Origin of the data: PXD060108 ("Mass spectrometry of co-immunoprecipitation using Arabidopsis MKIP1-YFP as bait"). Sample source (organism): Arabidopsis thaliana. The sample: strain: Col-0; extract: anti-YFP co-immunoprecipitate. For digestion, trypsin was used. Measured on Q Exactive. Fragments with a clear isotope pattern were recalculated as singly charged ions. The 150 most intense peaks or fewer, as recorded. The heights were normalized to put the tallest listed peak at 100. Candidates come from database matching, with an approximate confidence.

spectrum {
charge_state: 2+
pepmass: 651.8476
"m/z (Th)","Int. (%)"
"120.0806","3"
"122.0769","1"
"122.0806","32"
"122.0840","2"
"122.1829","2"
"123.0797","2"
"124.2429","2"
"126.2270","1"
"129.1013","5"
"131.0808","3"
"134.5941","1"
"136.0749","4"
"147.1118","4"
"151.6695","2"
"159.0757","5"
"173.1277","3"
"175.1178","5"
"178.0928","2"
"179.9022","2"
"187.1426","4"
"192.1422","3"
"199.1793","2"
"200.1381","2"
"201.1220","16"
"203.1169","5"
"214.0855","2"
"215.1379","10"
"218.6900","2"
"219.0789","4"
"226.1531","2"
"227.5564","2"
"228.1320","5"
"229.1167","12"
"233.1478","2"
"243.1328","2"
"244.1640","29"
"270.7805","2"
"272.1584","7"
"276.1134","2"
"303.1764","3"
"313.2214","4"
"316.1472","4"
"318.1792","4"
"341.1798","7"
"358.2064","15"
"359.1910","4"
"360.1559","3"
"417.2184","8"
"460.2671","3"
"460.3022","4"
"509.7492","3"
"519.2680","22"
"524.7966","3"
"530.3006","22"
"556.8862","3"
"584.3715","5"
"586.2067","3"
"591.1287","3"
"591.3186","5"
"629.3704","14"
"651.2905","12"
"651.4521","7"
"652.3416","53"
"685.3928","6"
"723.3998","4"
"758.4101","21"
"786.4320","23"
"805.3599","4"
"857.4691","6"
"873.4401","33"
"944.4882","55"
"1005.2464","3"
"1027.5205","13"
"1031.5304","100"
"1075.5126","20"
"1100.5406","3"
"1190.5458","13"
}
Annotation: y1+ +K 147.1118, y2+ +P 244.1640, y3+ +N 358.2064, y5+ +LL 584.3715, y7+ +SD 786.4320, y8+ +A 857.4691, y9+ +S 944.4882, y10+ +S 1031.5304, b2+ +TG 159.0757, b3+ +I 272.1584, b4+ +S 359.1910, y1-H2O+ 129.1013, y2-H2O+ 226.1531, b4-H2O+ 341.1798, a2+ 131.0808, IS-CO internal 173.1277, LN-CO internal 200.1381, IS internal 201.1220, LN internal 228.1320, DL internal 229.1167, SDL internal 316.1472
ID: TGISSASDLLNPK
Assignment confidence: very high
Chemical formula: C55H95N15O21; Calculated mass: 1301.6827 Da